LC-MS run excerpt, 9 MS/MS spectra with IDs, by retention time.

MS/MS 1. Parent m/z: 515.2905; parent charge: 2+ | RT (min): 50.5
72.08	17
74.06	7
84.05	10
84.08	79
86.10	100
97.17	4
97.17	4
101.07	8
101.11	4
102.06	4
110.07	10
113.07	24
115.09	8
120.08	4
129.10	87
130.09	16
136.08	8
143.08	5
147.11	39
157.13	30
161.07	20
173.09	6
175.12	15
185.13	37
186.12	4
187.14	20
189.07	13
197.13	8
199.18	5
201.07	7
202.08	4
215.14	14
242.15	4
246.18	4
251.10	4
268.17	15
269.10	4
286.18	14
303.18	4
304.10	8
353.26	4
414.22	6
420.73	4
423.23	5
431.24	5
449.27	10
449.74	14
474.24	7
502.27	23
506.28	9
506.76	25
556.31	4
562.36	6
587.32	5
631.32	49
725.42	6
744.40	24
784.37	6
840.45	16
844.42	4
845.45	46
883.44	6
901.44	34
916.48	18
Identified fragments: 175.12 y1; 303.18 y2; 431.24 y3; 502.27 y4; 631.32 y5; 744.40 y6; 845.45 y7; 423.23 y7²⁺; 916.48 y8; 185.13 b2; 286.18 b3; 414.22 y7-H2O²⁺; 449.74 y8-H2O²⁺; 268.17 b3-H2O; 157.13 a2; 506.28 precursor-H2O²⁺; 173.09 internal AT; 187.14 internal TL-CO; 197.13 internal TL-H2O; 215.14 internal TL; 74.06 imm. T; 84.05 imm. E-H2O; 86.10 imm. L/I; 101.07 imm. Q; 102.06 imm. E
Proposed sequence: IATLEAQQR
Certainty: near certain
Chemical formula: C43H76N14O15; Calculated mass: 1028.5615 Da; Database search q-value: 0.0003; Order not fixed by the main ion series: none

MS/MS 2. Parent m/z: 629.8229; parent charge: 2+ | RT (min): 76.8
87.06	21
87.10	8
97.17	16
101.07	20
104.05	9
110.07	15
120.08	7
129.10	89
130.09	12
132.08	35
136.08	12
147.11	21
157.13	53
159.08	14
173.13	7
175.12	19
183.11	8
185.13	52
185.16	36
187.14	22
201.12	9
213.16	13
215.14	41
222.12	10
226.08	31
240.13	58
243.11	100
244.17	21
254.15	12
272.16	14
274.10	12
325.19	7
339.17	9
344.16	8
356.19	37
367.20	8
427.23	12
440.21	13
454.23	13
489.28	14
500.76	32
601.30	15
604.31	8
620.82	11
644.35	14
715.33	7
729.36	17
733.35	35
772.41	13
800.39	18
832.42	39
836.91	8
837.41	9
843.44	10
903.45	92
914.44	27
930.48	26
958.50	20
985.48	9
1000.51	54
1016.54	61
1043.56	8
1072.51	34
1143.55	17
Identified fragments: 175.12 y1; 489.28 y4; 604.31 y5; 733.35 y6; 832.42 y7; 903.45 y8; 1016.54 y9; 243.11 b2; 356.19 b3; 427.23 b4; 715.33 y6-H2O; 226.08 b2-NH3; 339.17 b3-NH3; 87.06 a1; 620.82 precursor-H2O²⁺; 101.07 imm. Q
Proposed sequence: NQIAVEDNSLR
Certainty: near certain
Chemical formula: C51H87N17O20; Calculated mass: 1257.6313 Da; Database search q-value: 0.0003; Order not fixed by the main ion series: N1-Q2, N8-L10
Likely interfering peptide: TLISAQANVQGR (2+), giving 215.14 b2; 772.41 y7; 843.44 y8; 930.48 y9; 1043.56 y10

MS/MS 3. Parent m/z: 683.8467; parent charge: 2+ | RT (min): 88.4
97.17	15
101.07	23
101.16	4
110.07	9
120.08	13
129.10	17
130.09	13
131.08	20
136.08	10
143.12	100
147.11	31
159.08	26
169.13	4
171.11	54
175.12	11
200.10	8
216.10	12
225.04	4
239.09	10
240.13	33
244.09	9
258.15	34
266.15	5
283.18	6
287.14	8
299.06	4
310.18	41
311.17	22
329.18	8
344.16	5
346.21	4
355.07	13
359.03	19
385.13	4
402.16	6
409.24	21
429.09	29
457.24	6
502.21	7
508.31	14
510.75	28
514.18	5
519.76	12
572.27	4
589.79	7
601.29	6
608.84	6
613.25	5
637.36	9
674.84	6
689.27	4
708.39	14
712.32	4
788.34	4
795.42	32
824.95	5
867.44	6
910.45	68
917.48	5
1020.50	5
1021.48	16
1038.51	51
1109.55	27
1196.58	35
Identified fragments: 147.11 y1; 310.18 y2; 409.24 y3; 508.31 y4; 637.36 y5; 708.39 y6; 795.42 y7; 910.45 y8; 1038.51 y9; 519.76 y9²⁺; 1109.55 y10; 1196.58 y11; 171.11 b2; 258.15 b3; 329.18 b4; 457.24 b5; 572.27 b6; 129.10 y1-H2O; 130.09 y1-NH3; 1020.50 y9-H2O; 1021.48 y9-NH3; 510.75 y9-H2O²⁺; 589.79 y11-H2O²⁺; 240.13 b3-H2O; 311.17 b4-H2O; 143.12 a2; 674.84 precursor-H2O²⁺; 131.08 internal SA-CO; 159.08 internal SA; 200.10 internal AQ; 216.10 internal QD-CO; 244.09 internal QD; 287.14 internal SAQ; 402.16 internal SAQD; 101.07 imm. Q; 136.08 imm. Y
Proposed sequence: GISAQDSAEVVYK
Certainty: near certain
Chemical formula: C59H95N15O22; Calculated mass: 1365.6776 Da; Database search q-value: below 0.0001; Order not fixed by the main ion series: G1-I2

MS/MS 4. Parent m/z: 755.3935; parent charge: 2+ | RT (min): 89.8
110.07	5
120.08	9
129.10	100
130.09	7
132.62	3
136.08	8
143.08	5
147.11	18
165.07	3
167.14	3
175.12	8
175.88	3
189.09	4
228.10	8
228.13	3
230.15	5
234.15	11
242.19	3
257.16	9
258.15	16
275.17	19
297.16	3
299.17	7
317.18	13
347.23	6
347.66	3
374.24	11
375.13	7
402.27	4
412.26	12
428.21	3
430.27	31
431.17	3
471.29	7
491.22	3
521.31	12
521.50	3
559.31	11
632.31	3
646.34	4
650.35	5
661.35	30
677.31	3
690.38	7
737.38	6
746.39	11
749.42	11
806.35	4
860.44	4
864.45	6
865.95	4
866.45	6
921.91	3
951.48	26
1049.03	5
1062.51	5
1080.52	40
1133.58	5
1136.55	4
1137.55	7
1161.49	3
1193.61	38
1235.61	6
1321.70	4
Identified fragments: 147.11 y1; 275.17 y2; 374.24 y3; 521.31 y4; 650.35 y5; 749.42 y6; 864.45 y7; 951.48 y8; 1080.52 y9; 1193.61 y10; 1321.70 y11; 661.35 y11²⁺; 189.09 b2; 317.18 b3; 430.27 b4; 559.31 b5; 646.34 b6; 860.44 b8; 1136.55 b10; 1235.61 b11; 129.10 y1-H2O; 130.09 y1-NH3; 257.16 y2-H2O; 258.15 y2-NH3; 1062.51 y9-H2O; 299.17 b3-H2O; 412.26 b4-H2O; 402.27 a4; 746.39 precursor-H2O²⁺; 228.13 internal VQ; 230.15 internal TK; 242.19 internal KI; 491.22 internal DVEF; 120.08 imm. F
Proposed sequence: STKIESDVEFVQK
Certainty: near certain
Chemical formula: C66H108N16O24; Calculated mass: 1508.7722 Da; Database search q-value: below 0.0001; Order not fixed by the main ion series: S1-T2

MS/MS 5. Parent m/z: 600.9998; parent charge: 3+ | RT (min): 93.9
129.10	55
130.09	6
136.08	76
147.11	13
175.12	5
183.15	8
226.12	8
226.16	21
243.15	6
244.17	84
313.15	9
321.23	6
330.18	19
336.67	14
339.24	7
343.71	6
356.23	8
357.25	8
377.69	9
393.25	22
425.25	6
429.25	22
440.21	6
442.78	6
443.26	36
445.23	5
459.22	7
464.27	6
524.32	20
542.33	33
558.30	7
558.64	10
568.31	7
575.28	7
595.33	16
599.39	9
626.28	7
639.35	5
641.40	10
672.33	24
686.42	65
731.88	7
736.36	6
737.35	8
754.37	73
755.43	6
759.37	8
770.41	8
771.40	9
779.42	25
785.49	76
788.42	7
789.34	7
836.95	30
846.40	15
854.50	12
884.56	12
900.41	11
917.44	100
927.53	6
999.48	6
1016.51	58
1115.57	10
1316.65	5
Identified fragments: 147.11 y1; 244.17 y2; 357.25 y3; 599.39 y5; 686.42 y6; 343.71 y6²⁺; 785.49 y7; 393.25 y7²⁺; 884.56 y8; 442.78 y8²⁺; 524.32 y9²⁺; 731.88 y13²⁺; 788.42 y14²⁺; 836.95 y15²⁺; 558.30 y15³⁺; 226.16 b2; 339.24 b3; 568.31 b5; 639.35 b6; 754.37 b7; 377.69 b7²⁺; 917.44 b8; 459.22 b8²⁺; 1016.51 b9; 1115.57 b10; 1316.65 b12; 779.42 b14²⁺; 129.10 y1-H2O; 130.09 y1-NH3; 321.23 b3-H2O; 736.36 b7-H2O; 737.35 b7-NH3; 900.41 b8-NH3; 999.48 b9-NH3; 770.41 b14-H2O²⁺; 595.33 precursor-NH3³⁺; 243.15 internal NK; 330.18 internal SNK; 356.23 internal NKI; 429.25 internal VSNK; 440.21 internal PIND; 443.26 internal SNKI; 626.28 internal PINDAD; 136.08 imm. Y; 558.64 y15³⁺ isotope
Proposed sequence: KPINDADYVVSNKIPK
Certainty: near certain
Chemical formula: C81H133N21O25; Calculated mass: 1799.9781 Da; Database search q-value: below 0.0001; Order not fixed by the main ion series: N4-D5

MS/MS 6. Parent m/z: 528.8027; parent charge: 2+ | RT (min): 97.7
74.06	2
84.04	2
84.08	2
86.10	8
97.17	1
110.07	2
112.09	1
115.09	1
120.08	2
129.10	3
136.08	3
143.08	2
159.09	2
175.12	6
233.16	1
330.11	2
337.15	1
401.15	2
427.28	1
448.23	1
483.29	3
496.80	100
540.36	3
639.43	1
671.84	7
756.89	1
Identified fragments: 175.12 y1; 330.11 b3; 401.15 b4; 427.28 y3-NH3; 540.36 y4-NH3; 639.43 y5-NH3; 337.15 b4-CH4SO; 84.04 a1; 496.80 precursor-CH4SO²⁺; 86.10 imm. L/I; 112.09 imm. R-NH3
Proposed sequence: [Gln->pyro-Glu]-QM[Oxidation]AAVLLRR
Certainty: very likely
Chemical formula: C45H81N15O12S; Calculated mass: 1055.5910 Da; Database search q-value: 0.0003; Order not fixed by the main ion series: Q1-A3, V5-R8

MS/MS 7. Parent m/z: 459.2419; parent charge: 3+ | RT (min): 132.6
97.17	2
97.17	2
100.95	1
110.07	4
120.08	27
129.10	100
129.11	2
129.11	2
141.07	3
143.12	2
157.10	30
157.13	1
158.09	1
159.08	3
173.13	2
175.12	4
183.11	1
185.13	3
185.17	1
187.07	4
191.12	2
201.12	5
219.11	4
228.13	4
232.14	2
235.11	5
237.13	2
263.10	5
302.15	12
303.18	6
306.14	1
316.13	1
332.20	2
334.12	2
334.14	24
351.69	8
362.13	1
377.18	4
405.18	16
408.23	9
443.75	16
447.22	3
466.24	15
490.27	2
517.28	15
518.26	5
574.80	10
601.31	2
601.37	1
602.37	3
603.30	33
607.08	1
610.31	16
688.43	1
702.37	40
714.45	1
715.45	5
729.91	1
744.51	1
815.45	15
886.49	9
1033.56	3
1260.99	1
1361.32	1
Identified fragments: 175.12 y1; 232.14 y2; 303.18 y3; 466.24 y4; 603.30 y5; 302.15 y5²⁺; 702.37 y6; 351.69 y6²⁺; 815.45 y7; 408.23 y7²⁺; 886.49 y8; 443.75 y8²⁺; 1033.56 y9; 517.28 y9²⁺; 574.80 y10²⁺; 610.31 y11²⁺; 157.10 b2; 228.13 b3; 601.31 b12²⁺; 158.09 y1-NH3; 129.10 a2; 157.13 internal AI-CO; 159.08 internal AD-CO; 185.13 internal AI; 187.07 internal AD; 191.12 internal FA-CO; 219.11 internal FA; 235.11 internal YA; 237.13 internal VH; 263.10 internal DF; 332.20 internal FAI; 334.14 internal ADF; 405.18 internal ADFA; 447.22 internal DFAI; 110.07 imm. H; 120.08 imm. F
Proposed sequence: GVADFAIVHYAGR
Certainty: near certain
Chemical formula: C63H94N18O17; Calculated mass: 1374.7044 Da; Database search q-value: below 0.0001; Order not fixed by the main ion series: G1-V2

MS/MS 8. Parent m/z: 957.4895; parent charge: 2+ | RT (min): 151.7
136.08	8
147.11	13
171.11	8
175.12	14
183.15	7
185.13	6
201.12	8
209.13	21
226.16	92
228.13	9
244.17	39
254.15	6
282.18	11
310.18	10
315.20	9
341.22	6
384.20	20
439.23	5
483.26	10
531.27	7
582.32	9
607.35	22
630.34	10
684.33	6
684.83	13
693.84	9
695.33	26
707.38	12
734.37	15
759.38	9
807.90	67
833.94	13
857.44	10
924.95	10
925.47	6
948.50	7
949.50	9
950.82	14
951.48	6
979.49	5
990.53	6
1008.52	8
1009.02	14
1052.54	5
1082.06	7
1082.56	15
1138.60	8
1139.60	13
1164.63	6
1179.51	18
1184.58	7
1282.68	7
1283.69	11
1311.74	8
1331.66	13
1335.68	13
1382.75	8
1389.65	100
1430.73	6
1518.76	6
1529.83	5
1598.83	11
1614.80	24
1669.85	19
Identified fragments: 175.12 y1; 707.38 y6; 1179.51 y9; 1389.65 y11; 695.33 y11²⁺; 759.38 y12²⁺; 1614.80 y13; 807.90 y13²⁺; 857.44 y14²⁺; 201.12 b2; 282.18 b3-H2O; 948.50 precursor-H2O²⁺; 136.08 imm. Y
Proposed sequence: ISVPKPIC[Nethylmaleimide]EDANLYAR
Certainty: very likely
Chemical formula: C85H136N22O26S; Calculated mass: 1912.9717 Da; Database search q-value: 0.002; Order not fixed by the main ion series: I1-S2, P6-I7, C8-D10, A11-A15

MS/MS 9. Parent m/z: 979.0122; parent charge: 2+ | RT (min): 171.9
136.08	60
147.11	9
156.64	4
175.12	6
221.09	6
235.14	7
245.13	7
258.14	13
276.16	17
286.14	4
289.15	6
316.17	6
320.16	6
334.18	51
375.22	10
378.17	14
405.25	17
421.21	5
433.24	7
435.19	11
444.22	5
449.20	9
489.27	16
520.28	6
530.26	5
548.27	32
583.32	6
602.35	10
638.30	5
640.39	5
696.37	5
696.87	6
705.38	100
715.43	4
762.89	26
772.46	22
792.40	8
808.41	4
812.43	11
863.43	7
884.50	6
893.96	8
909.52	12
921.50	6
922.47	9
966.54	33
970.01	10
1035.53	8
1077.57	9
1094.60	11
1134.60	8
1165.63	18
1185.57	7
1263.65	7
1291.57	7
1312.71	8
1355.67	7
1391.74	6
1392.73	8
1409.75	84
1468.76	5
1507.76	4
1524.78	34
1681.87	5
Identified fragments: 147.11 y1; 276.16 y2; 375.22 y3; 489.27 y4; 602.35 y5; 715.43 y6; 772.46 y7; 909.52 y8; 966.54 y9; 1094.60 y10; 1165.63 y11; 583.32 y11²⁺; 1312.71 y12; 1409.75 y13; 705.38 y13²⁺; 1524.78 y14; 762.89 y14²⁺; 812.43 y15²⁺; 893.96 y16²⁺; 922.47 y17²⁺; 334.18 b3; 433.24 b4; 548.27 b5; 792.40 b7; 863.43 b8; 1185.57 b11; 1355.67 b13; 1468.76 b14; 1681.87 b16; 258.14 y2-H2O; 1077.57 y10-NH3; 1391.74 y13-H2O; 1392.73 y13-NH3; 696.37 y13-H2O²⁺; 696.87 y13-NH3²⁺; 1507.76 y14-NH3; 316.17 b3-H2O; 530.26 b5-H2O; 405.25 a4; 520.28 a5; 970.01 precursor-H2O²⁺; 221.09 internal GY; 245.13 internal PF; 320.16 internal GYV; 378.17 internal YVD; 435.19 internal GYVD; 444.22 internal PFAQ; 638.30 internal PFAQGH; 136.08 imm. Y
Proposed sequence: LGYVDPFAQGHGLLNVEK
Certainty: near certain
Chemical formula: C90H137N23O26; Calculated mass: 1956.0105 Da; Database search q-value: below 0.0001; Order not fixed by the main ion series: none

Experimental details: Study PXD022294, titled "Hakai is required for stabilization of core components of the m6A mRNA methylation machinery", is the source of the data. Organism(s): Drosophila melanogaster. Conditions of this sample: strain: S2R+; material: cells; genotype: control knockdown (lacZ dsRNA). The peptides come from proteins digested with trypsin. Fragment spectra were generated by HCD and measured on Q Exactive Plus.